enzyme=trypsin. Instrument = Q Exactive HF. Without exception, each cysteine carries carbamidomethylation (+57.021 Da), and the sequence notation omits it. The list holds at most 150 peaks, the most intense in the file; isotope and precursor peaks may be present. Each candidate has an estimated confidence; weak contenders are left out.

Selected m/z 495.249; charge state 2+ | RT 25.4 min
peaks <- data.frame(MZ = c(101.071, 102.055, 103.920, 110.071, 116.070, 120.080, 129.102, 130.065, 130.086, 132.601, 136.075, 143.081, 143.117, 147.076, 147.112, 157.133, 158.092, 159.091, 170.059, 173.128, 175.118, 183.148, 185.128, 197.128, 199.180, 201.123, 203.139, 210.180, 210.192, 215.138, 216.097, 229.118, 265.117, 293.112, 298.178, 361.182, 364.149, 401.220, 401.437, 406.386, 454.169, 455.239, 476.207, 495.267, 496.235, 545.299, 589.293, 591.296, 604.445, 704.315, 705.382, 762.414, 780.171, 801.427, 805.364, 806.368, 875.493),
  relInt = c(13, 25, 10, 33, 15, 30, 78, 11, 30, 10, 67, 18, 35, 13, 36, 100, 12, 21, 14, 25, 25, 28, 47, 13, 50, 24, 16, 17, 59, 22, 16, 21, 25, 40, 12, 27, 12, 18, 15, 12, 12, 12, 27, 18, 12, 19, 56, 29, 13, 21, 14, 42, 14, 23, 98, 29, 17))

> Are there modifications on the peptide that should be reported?
None.

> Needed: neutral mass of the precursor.
Evaluating 2 × (m/z − 1.00728) gives 988.483 Da.

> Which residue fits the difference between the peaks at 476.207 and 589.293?
The difference is 113.086, which corresponds to leucine or isoleucine (L/I), residue mass 113.084.

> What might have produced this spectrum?
AITDLDEGR
Reliability: 0.99
Other contenders: none close

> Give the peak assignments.
175.12 [y1]; 361.18 [y3]; 476.21 [y4]; 589.29 [y5]; 704.32 [y6]; 805.36 [y7]; 185.13 [b2]; 158.09 [y1-NH3]; 157.13 [a2]; 102.06 [E immonium]; 806.37 [y7 iso1]

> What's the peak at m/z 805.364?
Identity of m/z 805.364: y7 - the last 7 residues (TDLDEGR), charge 1+.

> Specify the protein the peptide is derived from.
Sorbitol dehydrogenase (LOC116290256, A0A6P8HKA1, Actinia tenebrosa), residues 198 to 206.

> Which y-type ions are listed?
y1, y3, y4, y5, y6 and y7.

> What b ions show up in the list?
b2.